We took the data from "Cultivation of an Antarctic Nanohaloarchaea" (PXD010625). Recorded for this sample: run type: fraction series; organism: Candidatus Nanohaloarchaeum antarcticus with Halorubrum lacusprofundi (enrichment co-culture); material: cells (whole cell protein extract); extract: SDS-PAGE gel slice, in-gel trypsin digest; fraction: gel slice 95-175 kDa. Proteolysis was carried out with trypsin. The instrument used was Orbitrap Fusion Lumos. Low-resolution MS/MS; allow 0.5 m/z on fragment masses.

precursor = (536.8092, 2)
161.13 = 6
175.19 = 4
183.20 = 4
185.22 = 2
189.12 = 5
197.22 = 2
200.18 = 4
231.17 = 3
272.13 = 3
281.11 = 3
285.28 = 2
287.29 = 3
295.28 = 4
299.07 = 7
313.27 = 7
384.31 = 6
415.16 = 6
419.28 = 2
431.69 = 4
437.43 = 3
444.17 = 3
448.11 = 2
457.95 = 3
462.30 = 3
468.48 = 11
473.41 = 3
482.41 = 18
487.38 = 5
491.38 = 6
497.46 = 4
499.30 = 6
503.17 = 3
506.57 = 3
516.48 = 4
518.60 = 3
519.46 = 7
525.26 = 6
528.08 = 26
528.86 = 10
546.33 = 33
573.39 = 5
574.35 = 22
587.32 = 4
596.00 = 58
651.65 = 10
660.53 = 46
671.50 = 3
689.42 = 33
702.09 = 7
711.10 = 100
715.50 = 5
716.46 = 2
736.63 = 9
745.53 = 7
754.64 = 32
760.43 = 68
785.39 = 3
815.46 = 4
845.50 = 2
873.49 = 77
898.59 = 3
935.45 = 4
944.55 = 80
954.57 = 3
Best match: KAIADSAQIR
Probability correct: 99%
PTMs: none; Monoisotopic mass: 1071.6037 Da; Precursor error: +0.2 ppm; Backbone bonds with an ion: 8 of 9
Peak identities: 944.55: y9, 873.49: y8, 760.43: y7, 689.42: y6, 528.08: precursor-18^2+, 574.35: y5, 482.41: b5-17, 313.27: b3, 384.31: b4, 499.30: b5, 487.38: y4, 175.19: y1, 200.18: b2, 295.28: b3-18, 183.20: b2-17, 898.59: b9, 785.39: b8, 285.28: a3